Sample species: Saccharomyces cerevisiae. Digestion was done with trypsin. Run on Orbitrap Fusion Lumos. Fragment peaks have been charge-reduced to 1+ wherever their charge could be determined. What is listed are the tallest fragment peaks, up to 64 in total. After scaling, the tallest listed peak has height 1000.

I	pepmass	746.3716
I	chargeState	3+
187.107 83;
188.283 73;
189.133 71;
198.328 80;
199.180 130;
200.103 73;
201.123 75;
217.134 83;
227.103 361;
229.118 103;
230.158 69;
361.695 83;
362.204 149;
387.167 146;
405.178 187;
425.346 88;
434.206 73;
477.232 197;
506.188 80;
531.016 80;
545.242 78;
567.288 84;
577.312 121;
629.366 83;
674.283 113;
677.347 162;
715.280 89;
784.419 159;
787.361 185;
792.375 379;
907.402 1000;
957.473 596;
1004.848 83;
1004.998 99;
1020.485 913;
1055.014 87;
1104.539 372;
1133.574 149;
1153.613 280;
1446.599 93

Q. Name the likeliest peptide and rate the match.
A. [Acetyl]-MNKEELLGFLLDDSIDSQK, probability 0.99

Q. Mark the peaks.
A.
201.123 → internal SI
229.118 → internal LD
362.204 → y3
477.232 → y4
545.242 → b4
567.288 → y10++
674.283 → b5
677.347 → y6
787.361 → b6
792.375 → y7
907.402 → y8
957.473 → b8
1020.485 → y9
1104.539 → b9
1133.574 → y10

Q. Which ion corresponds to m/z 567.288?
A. The identity of the m/z 567.288 peak is y10++: the last 10 residues (LLDDSIDSQK), charge 2+.